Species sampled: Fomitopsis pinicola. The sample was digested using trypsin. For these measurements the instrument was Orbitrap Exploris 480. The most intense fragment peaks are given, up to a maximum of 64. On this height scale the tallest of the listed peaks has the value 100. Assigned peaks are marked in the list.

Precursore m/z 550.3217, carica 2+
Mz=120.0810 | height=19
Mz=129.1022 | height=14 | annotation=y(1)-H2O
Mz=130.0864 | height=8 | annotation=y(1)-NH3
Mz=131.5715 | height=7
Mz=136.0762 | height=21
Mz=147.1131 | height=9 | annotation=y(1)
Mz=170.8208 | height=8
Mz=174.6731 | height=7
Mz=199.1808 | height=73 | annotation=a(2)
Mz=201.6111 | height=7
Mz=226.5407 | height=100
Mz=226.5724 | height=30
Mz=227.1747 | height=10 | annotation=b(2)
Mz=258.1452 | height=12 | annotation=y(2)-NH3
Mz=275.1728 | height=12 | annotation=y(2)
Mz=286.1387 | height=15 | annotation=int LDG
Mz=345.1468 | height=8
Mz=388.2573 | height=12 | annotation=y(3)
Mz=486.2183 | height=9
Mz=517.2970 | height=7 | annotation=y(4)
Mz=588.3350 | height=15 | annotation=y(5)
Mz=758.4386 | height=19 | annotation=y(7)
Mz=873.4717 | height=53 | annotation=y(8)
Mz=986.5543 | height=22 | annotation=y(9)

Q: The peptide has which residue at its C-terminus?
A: Residue: lysine (K).

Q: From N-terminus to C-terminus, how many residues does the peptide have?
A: The peptide is 10 residues long.

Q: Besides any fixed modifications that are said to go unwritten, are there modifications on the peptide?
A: No, none.

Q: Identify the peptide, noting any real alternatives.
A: ILDGLAELQK (high, 99%)

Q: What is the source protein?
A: Aldo/keto reductase (DAEQUDRAFT_748397, A0A165U794, Daedalea quercina), residues 202 to 211 (shared; other genes: 1).

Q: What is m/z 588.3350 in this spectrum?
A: The annotation at m/z 588.3350 is y(5), which stands for the last 5 residues (AELQK), charge 1+.

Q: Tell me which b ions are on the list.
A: b2.